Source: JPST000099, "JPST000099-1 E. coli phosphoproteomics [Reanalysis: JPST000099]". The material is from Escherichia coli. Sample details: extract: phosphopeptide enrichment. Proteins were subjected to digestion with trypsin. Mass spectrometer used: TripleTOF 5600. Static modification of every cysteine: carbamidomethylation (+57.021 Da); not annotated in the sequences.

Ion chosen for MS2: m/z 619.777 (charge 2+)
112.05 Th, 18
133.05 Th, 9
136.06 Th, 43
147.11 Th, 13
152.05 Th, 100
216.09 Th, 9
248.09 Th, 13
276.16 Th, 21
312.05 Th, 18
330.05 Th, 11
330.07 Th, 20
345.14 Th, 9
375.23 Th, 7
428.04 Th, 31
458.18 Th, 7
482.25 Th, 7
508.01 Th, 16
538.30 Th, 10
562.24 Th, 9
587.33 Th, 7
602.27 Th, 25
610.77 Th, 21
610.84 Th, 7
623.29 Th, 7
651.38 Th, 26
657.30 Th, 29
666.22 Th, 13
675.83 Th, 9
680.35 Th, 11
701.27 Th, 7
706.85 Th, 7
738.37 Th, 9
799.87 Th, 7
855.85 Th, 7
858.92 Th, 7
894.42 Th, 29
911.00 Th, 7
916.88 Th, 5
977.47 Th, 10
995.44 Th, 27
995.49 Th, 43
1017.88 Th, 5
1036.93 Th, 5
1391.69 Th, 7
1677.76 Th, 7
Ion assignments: y2 (276.16), y3 (375.23), y4 (538.30), y5 (651.38), y6 (894.42), y7 (995.44), b3 (345.14), b5 (701.27), parent-H2O²⁺ (610.77)
Proposed peptide: DQTY[Phospho]LYVEK [near certain]
PTMs: phosphorylation on Y4 | Chemical formula: C53H80N11O21P | Calculated mass: 1237.5268 Da | Matched intensity: 22% | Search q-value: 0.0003